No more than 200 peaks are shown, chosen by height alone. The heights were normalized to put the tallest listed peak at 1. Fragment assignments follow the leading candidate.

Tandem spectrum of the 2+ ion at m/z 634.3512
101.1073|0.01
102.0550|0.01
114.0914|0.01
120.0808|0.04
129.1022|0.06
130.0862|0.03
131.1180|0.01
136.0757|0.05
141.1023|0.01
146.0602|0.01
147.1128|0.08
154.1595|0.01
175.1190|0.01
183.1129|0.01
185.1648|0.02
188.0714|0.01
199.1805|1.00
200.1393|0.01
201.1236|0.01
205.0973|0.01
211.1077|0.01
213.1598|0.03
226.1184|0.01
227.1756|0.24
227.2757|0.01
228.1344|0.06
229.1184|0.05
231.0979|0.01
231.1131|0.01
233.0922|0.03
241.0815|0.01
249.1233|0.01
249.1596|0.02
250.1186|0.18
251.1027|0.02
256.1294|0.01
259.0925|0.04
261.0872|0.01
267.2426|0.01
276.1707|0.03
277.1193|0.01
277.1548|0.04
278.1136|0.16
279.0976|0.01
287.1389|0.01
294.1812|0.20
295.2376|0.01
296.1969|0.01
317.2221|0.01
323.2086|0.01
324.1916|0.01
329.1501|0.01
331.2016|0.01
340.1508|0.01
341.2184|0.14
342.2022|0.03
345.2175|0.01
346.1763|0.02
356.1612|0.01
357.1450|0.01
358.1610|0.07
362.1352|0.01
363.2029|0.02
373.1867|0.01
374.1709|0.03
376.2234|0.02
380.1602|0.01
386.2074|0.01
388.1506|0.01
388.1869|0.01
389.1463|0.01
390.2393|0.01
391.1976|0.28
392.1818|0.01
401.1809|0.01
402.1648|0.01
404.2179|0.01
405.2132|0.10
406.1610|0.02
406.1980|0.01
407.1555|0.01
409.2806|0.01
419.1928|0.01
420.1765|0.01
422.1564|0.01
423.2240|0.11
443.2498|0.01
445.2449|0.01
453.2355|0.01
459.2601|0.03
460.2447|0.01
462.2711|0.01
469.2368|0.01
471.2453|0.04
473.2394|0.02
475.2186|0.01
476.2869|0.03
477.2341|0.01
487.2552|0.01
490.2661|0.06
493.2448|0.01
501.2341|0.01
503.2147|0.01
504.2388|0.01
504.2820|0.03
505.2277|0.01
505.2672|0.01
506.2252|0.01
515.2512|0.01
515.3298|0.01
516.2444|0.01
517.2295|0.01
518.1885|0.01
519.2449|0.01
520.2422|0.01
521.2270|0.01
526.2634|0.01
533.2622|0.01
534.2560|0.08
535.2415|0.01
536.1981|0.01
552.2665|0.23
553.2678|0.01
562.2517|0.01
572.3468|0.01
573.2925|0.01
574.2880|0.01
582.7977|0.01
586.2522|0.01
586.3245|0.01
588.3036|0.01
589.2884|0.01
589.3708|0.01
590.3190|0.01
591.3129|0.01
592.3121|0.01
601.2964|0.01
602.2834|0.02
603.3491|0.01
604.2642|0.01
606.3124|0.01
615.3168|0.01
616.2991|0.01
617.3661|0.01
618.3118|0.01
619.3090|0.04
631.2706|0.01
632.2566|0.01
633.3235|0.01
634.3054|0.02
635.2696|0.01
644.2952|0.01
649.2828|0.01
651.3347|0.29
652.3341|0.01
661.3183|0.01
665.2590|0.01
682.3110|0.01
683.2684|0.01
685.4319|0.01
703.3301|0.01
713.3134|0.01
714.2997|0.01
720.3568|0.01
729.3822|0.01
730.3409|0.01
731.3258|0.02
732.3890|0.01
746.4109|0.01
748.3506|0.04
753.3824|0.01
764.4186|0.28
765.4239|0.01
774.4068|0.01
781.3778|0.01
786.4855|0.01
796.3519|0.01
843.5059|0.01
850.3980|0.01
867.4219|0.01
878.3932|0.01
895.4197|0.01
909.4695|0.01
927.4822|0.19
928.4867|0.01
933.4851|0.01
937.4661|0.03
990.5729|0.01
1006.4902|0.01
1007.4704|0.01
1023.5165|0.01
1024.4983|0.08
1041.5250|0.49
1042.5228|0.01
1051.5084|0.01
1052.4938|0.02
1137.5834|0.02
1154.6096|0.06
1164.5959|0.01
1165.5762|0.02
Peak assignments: y1 +K 147.1128, y2 +F 294.1812, y3 +E 423.2240, y4 +E 552.2665, y5 +V 651.3347, y6 +L 764.4186, y7 +Y 927.4822, y8 +N 1041.5250, y9 +I 1154.6096, b2 +LI 227.1756, b3 +N 341.2184, b4 +Y 504.2820, b5 +L 617.3661, y1-H2O 129.1022, y1-NH3 130.0862, y2-H2O 276.1707, y2-NH3 277.1548, y3-H2O 405.2132, y3-NH3 406.1980, y4-H2O 534.2560, y4-NH3 535.2415, y6-H2O 746.4109, y7-H2O 909.4695, y8-H2O 1023.5165, y8-NH3 1024.4983, y9-NH3 1137.5834, b3-H2O 323.2086, b3-NH3 324.1916, b4-NH3 487.2552, a2 199.1805, a4 476.2869, a5 589.3708, int(LV-CO) 185.1648, int(IN-CO) 200.1393, int(VE-CO) 201.1236, int(VE-H2O) 211.1077, int(LV) 213.1598, int(IN) 228.1344, int(VE) 229.1184, int(EE-CO) 231.0979, int(EE-H2O) 241.0815, int(EF-CO) 249.1233, int(NY-CO) 250.1186, int(EE) 259.0925, int(EF) 277.1193, int(NY) 278.1136, int(VEE-H2O) 340.1508, int(LVE) 342.2022, int(VEE) 358.1610, int(YLV) 376.2234, int(EEF-H2O) 388.1506, int(INY) 391.1976, int(EEF) 406.1610, int(LVEE) 471.2453, int(NYLV) 490.2661, int(VEEF) 505.2277, int(YLVE) 505.2672, imm(K) 101.1073, imm(E) 102.0550, imm(F) 120.0808, imm(Y) 136.0757, y4 isotope 553.2678, y5 isotope 652.3341, y6 isotope 765.4239, y7 isotope 928.4867, y8 isotope 1042.5228
Rank 1: LINYLVEEFK
Confidence in the match: 99%
Close rivals: none close
Elemental formula: C61H94N12O17
Monoisotopic mass: 1266.6860 Da
Precursor error: +1.5 ppm
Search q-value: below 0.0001
Observed mass: 1266.688 Da
Probable co-eluting peptide: DYFGTGLGIAVR (2+, m/z 634.83): y1 175.1190, b2 279.0976, y5 515.3298, y7 685.4319, y8 786.4855, y9 843.5059, y10 990.5729

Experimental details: enzyme=trypsin. Fragmentation mode: HCD.